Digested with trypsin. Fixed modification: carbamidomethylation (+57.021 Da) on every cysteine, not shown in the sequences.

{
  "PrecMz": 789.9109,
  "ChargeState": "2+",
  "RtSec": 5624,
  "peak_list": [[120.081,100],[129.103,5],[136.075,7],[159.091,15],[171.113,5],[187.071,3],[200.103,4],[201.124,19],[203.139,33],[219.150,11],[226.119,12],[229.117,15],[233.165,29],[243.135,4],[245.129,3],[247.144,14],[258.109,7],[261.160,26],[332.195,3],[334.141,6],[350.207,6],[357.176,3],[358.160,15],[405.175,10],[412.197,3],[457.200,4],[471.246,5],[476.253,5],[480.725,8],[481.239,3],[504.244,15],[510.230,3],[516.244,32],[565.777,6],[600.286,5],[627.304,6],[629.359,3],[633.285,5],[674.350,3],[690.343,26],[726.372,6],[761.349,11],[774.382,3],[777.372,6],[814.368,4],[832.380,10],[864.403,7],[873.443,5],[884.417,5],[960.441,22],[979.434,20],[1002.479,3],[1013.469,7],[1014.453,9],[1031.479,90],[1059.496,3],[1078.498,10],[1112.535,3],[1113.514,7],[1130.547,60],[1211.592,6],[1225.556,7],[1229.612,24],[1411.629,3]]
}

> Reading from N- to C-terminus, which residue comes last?
A (alanine).

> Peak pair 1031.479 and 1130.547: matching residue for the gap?
A gap of 99.068 fits valine (V), residue mass 99.068.

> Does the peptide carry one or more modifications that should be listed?
None to report.

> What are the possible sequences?
FGEAVEQAQAVVFLA
How sure: high, 99%

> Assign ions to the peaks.
203.139: y2
350.207: y3
334.141: b3
405.175: b4
504.244: b5
633.285: b6
761.349: b7
832.380: b8
960.441: b9
1031.479: b10
1130.547: b11
1229.612: b12
332.195: y3-H2O
814.368: b8-H2O
1013.469: b10-H2O
1014.453: b10-NH3
1112.535: b11-H2O
1113.514: b11-NH3
1211.592: b12-H2O
476.253: a5
171.113: internal AV
187.071: internal GE
200.103: internal QA
201.124: internal VE-CO
219.150: internal VF-CO
229.117: internal VE
233.165: internal FL-CO
247.144: internal VF
258.109: internal EQ
261.160: internal FL
357.176: internal VEQ
457.200: internal EQAQ
120.081: F immonium

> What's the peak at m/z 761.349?
Ion b7 is the peak at m/z 761.349: the first 7 residues (FGEAVEQ), charge 1+.

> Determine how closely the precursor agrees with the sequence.
Computed m/z 789.9118, giving -1.1 ppm error.

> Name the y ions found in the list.
y2 and y3.

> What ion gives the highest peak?
That peak, m/z 120.081, is F immonium: the immonium ion of phenylalanine.